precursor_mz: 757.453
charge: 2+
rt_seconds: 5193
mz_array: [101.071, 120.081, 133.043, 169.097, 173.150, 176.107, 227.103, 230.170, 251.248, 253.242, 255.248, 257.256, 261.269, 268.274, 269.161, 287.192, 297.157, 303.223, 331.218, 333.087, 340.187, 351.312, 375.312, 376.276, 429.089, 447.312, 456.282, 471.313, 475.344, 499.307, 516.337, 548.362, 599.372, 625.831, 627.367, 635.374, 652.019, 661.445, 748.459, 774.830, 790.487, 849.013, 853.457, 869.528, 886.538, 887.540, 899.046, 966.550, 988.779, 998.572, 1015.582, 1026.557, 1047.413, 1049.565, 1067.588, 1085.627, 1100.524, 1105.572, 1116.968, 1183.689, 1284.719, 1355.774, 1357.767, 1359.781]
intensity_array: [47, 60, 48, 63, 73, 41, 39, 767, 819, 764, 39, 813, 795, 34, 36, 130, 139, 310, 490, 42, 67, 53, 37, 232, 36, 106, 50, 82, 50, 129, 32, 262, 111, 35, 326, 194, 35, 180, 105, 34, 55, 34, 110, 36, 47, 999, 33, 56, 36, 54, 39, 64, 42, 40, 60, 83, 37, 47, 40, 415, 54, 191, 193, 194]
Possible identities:
1. (tmt)-TPAQPELTAK(tmt) (firm)
Modified residues: a TMT 6/10/11-plex tag on the N-terminus and a TMT 6/10/11-plex tag on K10 | Formula: C62[13C]8H118N14[15N]2O20 | Matched intensity: 47% | Protein match: Alkylglycerone-phosphate synthase (MGAL_10B028680, A0A8B6D7H3) | Residues: 104-113 | Order not fixed by the main ion series: P2-A3
Interpreted peaks:
101.07	imm Q
230.17	cleaved tag
297.16	int(PAQ)
303.22	a1
331.22	b1
340.19	int(PEL)
376.28	y1
447.31	y2
471.31	a3
499.31	b3
548.36	y3
599.37	a4
627.37	b4
661.45	y4
790.49	y5
853.46	b6
869.53	y6-18
887.54	y6
966.55	b7
998.57	y7-17
1067.59	b8
1183.69	y9

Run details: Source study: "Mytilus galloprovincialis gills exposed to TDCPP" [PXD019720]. The sample was prepared from Mytilus galloprovincialis. Conditions of this sample: run type: fraction series; material: gills; mixed conditions: control, solvent control (acetone) and TDCPP 10 µg/L at 7 and 28 days; extract: high pH reversed-phase peptide fraction; fraction: fraction 4. Protein cleavage by trypsin. The mass spectrometer used for acquisition was LTQ Orbitrap Elite.